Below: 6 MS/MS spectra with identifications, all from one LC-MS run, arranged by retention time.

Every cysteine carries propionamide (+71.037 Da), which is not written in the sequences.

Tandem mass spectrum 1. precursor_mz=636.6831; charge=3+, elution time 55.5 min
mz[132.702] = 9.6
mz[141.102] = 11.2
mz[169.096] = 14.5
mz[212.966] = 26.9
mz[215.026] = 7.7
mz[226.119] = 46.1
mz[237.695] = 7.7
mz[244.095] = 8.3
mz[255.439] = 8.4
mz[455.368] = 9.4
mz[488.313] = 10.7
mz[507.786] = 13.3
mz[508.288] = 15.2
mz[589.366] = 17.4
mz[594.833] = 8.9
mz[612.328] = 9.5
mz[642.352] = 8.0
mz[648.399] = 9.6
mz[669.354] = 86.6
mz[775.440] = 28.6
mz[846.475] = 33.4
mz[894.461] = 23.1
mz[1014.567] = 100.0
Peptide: KTAEAPAPQPAAWTLISR
P(correct): 0.90
Other candidates: none in contention
Source protein: Ubiquitin-like protein 4A (UBL4A, Q3SZ34)
Taxon: Bos taurus
Assignments:
mz[132.702] = 9.6 = ?
mz[141.102] = 11.2 = AP-CO internal
mz[169.096] = 14.5 = AP internal
mz[212.966] = 26.9 = ?
mz[215.026] = 7.7 = ?
mz[226.119] = 46.1 = PQ internal
mz[237.695] = 7.7 = ?
mz[244.095] = 8.3 = ?
mz[255.439] = 8.4 = ?
mz[455.368] = 9.4 = ?
mz[488.313] = 10.7 = y_4
mz[507.786] = 13.3 = y_9^2
mz[508.288] = 15.2 = y_9^2 M+1
mz[589.366] = 17.4 = y_5
mz[594.833] = 8.9 = ?
mz[612.328] = 9.5 = ?
mz[642.352] = 8.0 = ?
mz[648.399] = 9.6 = ?
mz[669.354] = 86.6 = b_7
mz[775.440] = 28.6 = y_6
mz[846.475] = 33.4 = y_7
mz[894.461] = 23.1 = b_9
mz[1014.567] = 100.0 = y_9

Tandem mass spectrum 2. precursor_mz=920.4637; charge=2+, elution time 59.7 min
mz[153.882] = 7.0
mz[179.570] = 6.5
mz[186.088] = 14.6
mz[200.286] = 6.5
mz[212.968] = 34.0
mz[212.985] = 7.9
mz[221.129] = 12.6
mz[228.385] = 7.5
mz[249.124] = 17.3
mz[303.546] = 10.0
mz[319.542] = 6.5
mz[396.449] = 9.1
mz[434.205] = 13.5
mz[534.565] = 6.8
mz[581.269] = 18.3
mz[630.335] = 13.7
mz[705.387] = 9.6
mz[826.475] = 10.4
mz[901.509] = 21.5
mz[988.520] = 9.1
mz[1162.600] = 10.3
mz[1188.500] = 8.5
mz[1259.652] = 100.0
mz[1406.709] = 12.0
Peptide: TFANFPSSSPVSASTLAR
P(correct): 0.90
Other candidates: none in contention
Source protein: E3 ubiquitin-protein ligase XIAP (XIAP, G3MWG5)
Taxon: Bos taurus
Assignments:
mz[153.882] = 7.0 = ?
mz[179.570] = 6.5 = ?
mz[186.088] = 14.6 = AN internal
mz[200.286] = 6.5 = ?
mz[212.968] = 34.0 = ?
mz[212.985] = 7.9 = ?
mz[221.129] = 12.6 = a_2
mz[228.385] = 7.5 = ?
mz[249.124] = 17.3 = b_2
mz[303.546] = 10.0 = ?
mz[319.542] = 6.5 = ?
mz[396.449] = 9.1 = ?
mz[434.205] = 13.5 = b_4
mz[534.565] = 6.8 = ?
mz[581.269] = 18.3 = b_5
mz[630.335] = 13.7 = y_13^2
mz[705.387] = 9.6 = y_7
mz[826.475] = 10.4 = ?
mz[901.509] = 21.5 = y_9
mz[988.520] = 9.1 = ?
mz[1162.600] = 10.3 = y_12
mz[1188.500] = 8.5 = ?
mz[1259.652] = 100.0 = y_13
mz[1406.709] = 12.0 = y_14

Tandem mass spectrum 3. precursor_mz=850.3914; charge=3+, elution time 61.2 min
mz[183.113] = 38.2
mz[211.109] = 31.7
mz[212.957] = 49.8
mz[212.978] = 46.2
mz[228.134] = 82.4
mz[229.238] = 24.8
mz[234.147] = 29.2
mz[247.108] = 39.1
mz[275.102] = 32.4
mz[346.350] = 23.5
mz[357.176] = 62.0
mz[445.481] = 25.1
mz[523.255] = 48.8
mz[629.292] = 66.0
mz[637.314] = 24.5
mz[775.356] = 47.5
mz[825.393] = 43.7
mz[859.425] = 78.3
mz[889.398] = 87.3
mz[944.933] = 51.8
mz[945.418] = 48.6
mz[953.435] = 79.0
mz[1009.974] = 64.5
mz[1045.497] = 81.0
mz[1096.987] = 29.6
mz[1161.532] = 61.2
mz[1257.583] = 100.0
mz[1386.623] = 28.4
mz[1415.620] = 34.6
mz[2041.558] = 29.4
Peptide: LNECLQEVYEPDWPGRDEASK
P(correct): 0.99
Other candidates: none in contention
Source protein: Myc box-dependent-interacting protein 1 (BIN1, E1BNG8)
Taxon: Bos taurus
Assignments:
mz[183.113] = 38.2 = ?
mz[211.109] = 31.7 = b_2-NH3
mz[212.957] = 49.8 = ?
mz[212.978] = 46.2 = ?
mz[228.134] = 82.4 = b_2
mz[229.238] = 24.8 = ?
mz[234.147] = 29.2 = y_2
mz[247.108] = 39.1 = ?
mz[275.102] = 32.4 = ?
mz[346.350] = 23.5 = ?
mz[357.176] = 62.0 = b_3
mz[445.481] = 25.1 = ?
mz[523.255] = 48.8 = y_9^2
mz[629.292] = 66.0 = y_11^2
mz[637.314] = 24.5 = ?
mz[775.356] = 47.5 = y_13^2
mz[825.393] = 43.7 = ?
mz[859.425] = 78.3 = y_8
mz[889.398] = 87.3 = y_15^2
mz[944.933] = 51.8 = y_16-NH3^2
mz[945.418] = 48.6 = ?
mz[953.435] = 79.0 = y_16^2
mz[1009.974] = 64.5 = y_17^2
mz[1045.497] = 81.0 = y_9
mz[1096.987] = 29.6 = y_18^2
mz[1161.532] = 61.2 = y_19^2
mz[1257.583] = 100.0 = y_11
mz[1386.623] = 28.4 = y_12
mz[1415.620] = 34.6 = ?
mz[2041.558] = 29.4 = ?

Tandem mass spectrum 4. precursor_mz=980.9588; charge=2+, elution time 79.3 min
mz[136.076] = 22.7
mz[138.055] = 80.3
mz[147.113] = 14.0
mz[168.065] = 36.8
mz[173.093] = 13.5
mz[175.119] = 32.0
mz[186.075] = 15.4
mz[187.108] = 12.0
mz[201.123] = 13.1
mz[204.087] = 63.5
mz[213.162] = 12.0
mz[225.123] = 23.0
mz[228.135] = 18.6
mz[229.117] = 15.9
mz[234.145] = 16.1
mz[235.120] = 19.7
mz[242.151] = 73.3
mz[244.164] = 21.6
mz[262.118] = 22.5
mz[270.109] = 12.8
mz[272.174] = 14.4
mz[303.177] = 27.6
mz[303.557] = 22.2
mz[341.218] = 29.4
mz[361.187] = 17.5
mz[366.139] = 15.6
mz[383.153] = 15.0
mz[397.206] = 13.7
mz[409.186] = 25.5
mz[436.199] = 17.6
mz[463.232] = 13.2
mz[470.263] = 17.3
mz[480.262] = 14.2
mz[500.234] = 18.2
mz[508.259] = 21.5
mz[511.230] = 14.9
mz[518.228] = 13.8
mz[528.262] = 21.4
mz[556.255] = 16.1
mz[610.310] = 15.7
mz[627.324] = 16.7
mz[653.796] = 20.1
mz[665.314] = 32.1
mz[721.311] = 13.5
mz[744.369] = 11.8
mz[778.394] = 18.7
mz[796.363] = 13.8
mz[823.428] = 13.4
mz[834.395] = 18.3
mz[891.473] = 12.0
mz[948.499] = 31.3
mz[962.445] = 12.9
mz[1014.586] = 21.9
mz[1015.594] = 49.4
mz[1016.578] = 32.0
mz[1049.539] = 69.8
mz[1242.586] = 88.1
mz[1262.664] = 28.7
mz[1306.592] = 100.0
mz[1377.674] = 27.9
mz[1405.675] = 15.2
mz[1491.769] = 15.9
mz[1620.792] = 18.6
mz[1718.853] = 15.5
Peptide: FFGGFVPEM(ox)VLTSDDQR
P(correct): 0.90
Other candidates: none in contention
Source protein: Methionine--tRNA ligase, cytoplasmic (MARS1, Q2T9L8)
Taxon: Bos taurus
Assignments:
mz[136.076] = 22.7 = ?
mz[138.055] = 80.3 = ?
mz[147.113] = 14.0 = ?
mz[168.065] = 36.8 = ?
mz[173.093] = 13.5 = ?
mz[175.119] = 32.0 = y_1
mz[186.075] = 15.4 = ?
mz[187.108] = 12.0 = ?
mz[201.123] = 13.1 = ?
mz[204.087] = 63.5 = ?
mz[213.162] = 12.0 = ?
mz[225.123] = 23.0 = ?
mz[228.135] = 18.6 = ?
mz[229.117] = 15.9 = ?
mz[234.145] = 16.1 = ?
mz[235.120] = 19.7 = ?
mz[242.151] = 73.3 = ?
mz[244.164] = 21.6 = ?
mz[262.118] = 22.5 = ?
mz[270.109] = 12.8 = ?
mz[272.174] = 14.4 = ?
mz[303.177] = 27.6 = y_2
mz[303.557] = 22.2 = ?
mz[341.218] = 29.4 = ?
mz[361.187] = 17.5 = ?
mz[366.139] = 15.6 = ?
mz[383.153] = 15.0 = ?
mz[397.206] = 13.7 = ?
mz[409.186] = 25.5 = b_4
mz[436.199] = 17.6 = ?
mz[463.232] = 13.2 = ?
mz[470.263] = 17.3 = ?
mz[480.262] = 14.2 = ?
mz[500.234] = 18.2 = ?
mz[508.259] = 21.5 = ?
mz[511.230] = 14.9 = ?
mz[518.228] = 13.8 = ?
mz[528.262] = 21.4 = a_5
mz[556.255] = 16.1 = b_5
mz[610.310] = 15.7 = ?
mz[627.324] = 16.7 = ?
mz[653.796] = 20.1 = y_11^2
mz[665.314] = 32.1 = ?
mz[721.311] = 13.5 = y_6
mz[744.369] = 11.8 = ?
mz[778.394] = 18.7 = ?
mz[796.363] = 13.8 = ?
mz[823.428] = 13.4 = ?
mz[834.395] = 18.3 = y_7
mz[891.473] = 12.0 = ?
mz[948.499] = 31.3 = ?
mz[962.445] = 12.9 = ?
mz[1014.586] = 21.9 = ?
mz[1015.594] = 49.4 = ?
mz[1016.578] = 32.0 = ?
mz[1049.539] = 69.8 = ?
mz[1242.586] = 88.1 = ?
mz[1262.664] = 28.7 = ?
mz[1306.592] = 100.0 = y_11
mz[1377.674] = 27.9 = ?
mz[1405.675] = 15.2 = ?
mz[1491.769] = 15.9 = ?
mz[1620.792] = 18.6 = ?
mz[1718.853] = 15.5 = ?

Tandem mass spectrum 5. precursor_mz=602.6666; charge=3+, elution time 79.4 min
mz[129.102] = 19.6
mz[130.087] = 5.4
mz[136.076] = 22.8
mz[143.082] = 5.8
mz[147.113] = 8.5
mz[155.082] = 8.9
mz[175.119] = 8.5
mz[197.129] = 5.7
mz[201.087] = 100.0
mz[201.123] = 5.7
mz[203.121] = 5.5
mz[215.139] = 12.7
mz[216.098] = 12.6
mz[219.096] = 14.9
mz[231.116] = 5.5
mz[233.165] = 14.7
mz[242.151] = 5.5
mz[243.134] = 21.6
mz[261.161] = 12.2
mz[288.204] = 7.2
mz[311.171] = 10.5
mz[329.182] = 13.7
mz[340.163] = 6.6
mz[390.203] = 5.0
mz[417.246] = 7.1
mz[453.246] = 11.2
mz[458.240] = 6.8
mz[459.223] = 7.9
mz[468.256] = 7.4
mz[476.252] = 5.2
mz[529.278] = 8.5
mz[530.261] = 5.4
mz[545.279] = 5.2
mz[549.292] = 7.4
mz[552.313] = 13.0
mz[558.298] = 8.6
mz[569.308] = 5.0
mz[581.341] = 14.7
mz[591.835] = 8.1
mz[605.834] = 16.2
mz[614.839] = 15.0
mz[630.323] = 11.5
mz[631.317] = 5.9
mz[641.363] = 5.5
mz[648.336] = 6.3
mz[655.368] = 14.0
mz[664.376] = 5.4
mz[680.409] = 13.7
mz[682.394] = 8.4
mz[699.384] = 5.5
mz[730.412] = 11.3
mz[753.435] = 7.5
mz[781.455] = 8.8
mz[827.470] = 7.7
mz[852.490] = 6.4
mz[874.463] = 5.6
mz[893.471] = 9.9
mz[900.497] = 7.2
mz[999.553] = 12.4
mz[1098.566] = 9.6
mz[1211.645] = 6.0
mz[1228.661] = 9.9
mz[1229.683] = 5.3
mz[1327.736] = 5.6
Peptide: QSLFATKPGGGALVFLEA
P(correct): 0.90
Other candidates: none in contention
Source protein: N-acetylgalactosamine kinase (GALK2, A0AAA9SZH8)
Taxon: Bos taurus
Assignments:
mz[129.102] = 19.6 = ?
mz[130.087] = 5.4 = ?
mz[136.076] = 22.8 = ?
mz[143.082] = 5.8 = ?
mz[147.113] = 8.5 = ?
mz[155.082] = 8.9 = PG internal
mz[175.119] = 8.5 = ?
mz[197.129] = 5.7 = ?
mz[201.087] = 100.0 = y_2-H2O
mz[201.123] = 5.7 = SL internal
mz[203.121] = 5.5 = ?
mz[215.139] = 12.7 = LE-CO internal
mz[216.098] = 12.6 = b_2
mz[219.096] = 14.9 = y_2
mz[231.116] = 5.5 = ?
mz[233.165] = 14.7 = LF-CO internal
mz[242.151] = 5.5 = GAL internal
mz[243.134] = 21.6 = LE internal
mz[261.161] = 12.2 = LF internal
mz[288.204] = 7.2 = ?
mz[311.171] = 10.5 = b_3-H2O
mz[329.182] = 13.7 = b_3
mz[340.163] = 6.6 = PGGGA internal
mz[390.203] = 5.0 = FLE internal
mz[417.246] = 7.1 = ?
mz[453.246] = 11.2 = PGGGAL internal
mz[458.240] = 6.8 = b_4-H2O
mz[459.223] = 7.9 = b_4-NH3
mz[468.256] = 7.4 = ?
mz[476.252] = 5.2 = b_4
mz[529.278] = 8.5 = b_5-H2O
mz[530.261] = 5.4 = b_5-NH3
mz[545.279] = 5.2 = ?
mz[549.292] = 7.4 = b_12-H2O^2
mz[552.313] = 13.0 = ?
mz[558.298] = 8.6 = b_12^2
mz[569.308] = 5.0 = ?
mz[581.341] = 14.7 = ?
mz[591.835] = 8.1 = ?
mz[605.834] = 16.2 = b_13-H2O^2
mz[614.839] = 15.0 = b_13^2
mz[630.323] = 11.5 = b_6-H2O
mz[631.317] = 5.9 = b_6-NH3
mz[641.363] = 5.5 = ?
mz[648.336] = 6.3 = b_6
mz[655.368] = 14.0 = b_14-H2O^2
mz[664.376] = 5.4 = b_14^2
mz[680.409] = 13.7 = ?
mz[682.394] = 8.4 = ?
mz[699.384] = 5.5 = ?
mz[730.412] = 11.3 = y_15-H2O^2
mz[753.435] = 7.5 = ?
mz[781.455] = 8.8 = ?
mz[827.470] = 7.7 = ?
mz[852.490] = 6.4 = ?
mz[874.463] = 5.6 = ?
mz[893.471] = 9.9 = ?
mz[900.497] = 7.2 = ?
mz[999.553] = 12.4 = ?
mz[1098.566] = 9.6 = b_12-NH3
mz[1211.645] = 6.0 = b_13-NH3
mz[1228.661] = 9.9 = b_13
mz[1229.683] = 5.3 = ?
mz[1327.736] = 5.6 = b_14

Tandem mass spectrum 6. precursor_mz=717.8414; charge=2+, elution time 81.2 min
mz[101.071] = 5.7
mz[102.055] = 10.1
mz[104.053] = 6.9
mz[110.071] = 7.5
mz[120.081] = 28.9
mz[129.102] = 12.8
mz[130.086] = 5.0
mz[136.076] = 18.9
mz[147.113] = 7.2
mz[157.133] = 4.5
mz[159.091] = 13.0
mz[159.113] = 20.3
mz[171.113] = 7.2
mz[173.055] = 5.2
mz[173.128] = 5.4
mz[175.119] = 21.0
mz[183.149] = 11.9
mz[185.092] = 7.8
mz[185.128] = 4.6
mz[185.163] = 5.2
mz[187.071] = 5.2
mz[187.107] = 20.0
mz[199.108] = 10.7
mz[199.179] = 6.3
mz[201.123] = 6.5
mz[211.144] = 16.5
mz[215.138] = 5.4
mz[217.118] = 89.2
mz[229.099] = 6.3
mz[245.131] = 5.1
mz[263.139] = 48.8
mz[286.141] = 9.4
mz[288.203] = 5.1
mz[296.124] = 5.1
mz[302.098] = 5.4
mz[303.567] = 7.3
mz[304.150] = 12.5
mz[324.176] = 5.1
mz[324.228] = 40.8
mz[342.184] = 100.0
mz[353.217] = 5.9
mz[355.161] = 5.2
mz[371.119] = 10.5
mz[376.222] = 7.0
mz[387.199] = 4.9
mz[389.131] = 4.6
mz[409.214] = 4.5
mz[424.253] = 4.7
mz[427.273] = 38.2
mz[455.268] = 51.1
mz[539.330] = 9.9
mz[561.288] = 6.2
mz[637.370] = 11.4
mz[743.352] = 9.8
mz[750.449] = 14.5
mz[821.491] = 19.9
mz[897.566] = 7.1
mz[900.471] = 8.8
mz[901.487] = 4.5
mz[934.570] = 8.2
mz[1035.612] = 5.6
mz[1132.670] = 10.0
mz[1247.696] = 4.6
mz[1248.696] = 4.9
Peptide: DGESVALAMLGSSPT
P(correct): 0.99
Other candidates: none in contention
Source protein: Monocarboxylate transporter 12 (SLC16A12, E1BJJ0)
Taxon: Bos taurus
Assignments:
mz[101.071] = 5.7 = ?
mz[102.055] = 10.1 = y_1-H2O
mz[104.053] = 6.9 = imm. M
mz[110.071] = 7.5 = ?
mz[120.081] = 28.9 = ?
mz[129.102] = 12.8 = ?
mz[130.086] = 5.0 = ?
mz[136.076] = 18.9 = ?
mz[147.113] = 7.2 = ?
mz[157.133] = 4.5 = ?
mz[159.091] = 13.0 = ?
mz[159.113] = 20.3 = ?
mz[171.113] = 7.2 = ?
mz[173.055] = 5.2 = b_2
mz[173.128] = 5.4 = ?
mz[175.119] = 21.0 = ?
mz[183.149] = 11.9 = ?
mz[185.092] = 7.8 = ?
mz[185.128] = 4.6 = ?
mz[185.163] = 5.2 = ?
mz[187.071] = 5.2 = ?
mz[187.107] = 20.0 = ?
mz[199.108] = 10.7 = y_2-H2O
mz[199.179] = 6.3 = ?
mz[201.123] = 6.5 = ?
mz[211.144] = 16.5 = ?
mz[215.138] = 5.4 = ?
mz[217.118] = 89.2 = y_2
mz[229.099] = 6.3 = ?
mz[245.131] = 5.1 = ?
mz[263.139] = 48.8 = ?
mz[286.141] = 9.4 = y_3-H2O
mz[288.203] = 5.1 = ?
mz[296.124] = 5.1 = ?
mz[302.098] = 5.4 = b_3
mz[303.567] = 7.3 = ?
mz[304.150] = 12.5 = y_3
mz[324.176] = 5.1 = ?
mz[324.228] = 40.8 = ?
mz[342.184] = 100.0 = ?
mz[353.217] = 5.9 = ?
mz[355.161] = 5.2 = ?
mz[371.119] = 10.5 = b_4-H2O
mz[376.222] = 7.0 = ?
mz[387.199] = 4.9 = ?
mz[389.131] = 4.6 = b_4
mz[409.214] = 4.5 = ?
mz[424.253] = 4.7 = ?
mz[427.273] = 38.2 = ?
mz[455.268] = 51.1 = ?
mz[539.330] = 9.9 = ?
mz[561.288] = 6.2 = y_6
mz[637.370] = 11.4 = ?
mz[743.352] = 9.8 = b_8
mz[750.449] = 14.5 = ?
mz[821.491] = 19.9 = ?
mz[897.566] = 7.1 = ?
mz[900.471] = 8.8 = ?
mz[901.487] = 4.5 = ?
mz[934.570] = 8.2 = ?
mz[1035.612] = 5.6 = ?
mz[1132.670] = 10.0 = ?
mz[1247.696] = 4.6 = ?
mz[1248.696] = 4.9 = ?

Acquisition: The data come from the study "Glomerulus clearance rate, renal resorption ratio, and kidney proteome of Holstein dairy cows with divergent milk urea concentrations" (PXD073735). Sample origin: Bos taurus. Sample conditions: strain: German Holstein; material: kidney cortex and medulla; medium: total mixed ration, 15% crude protein. Digestion: trypsin. The mass spectrometer was Q Exactive HF.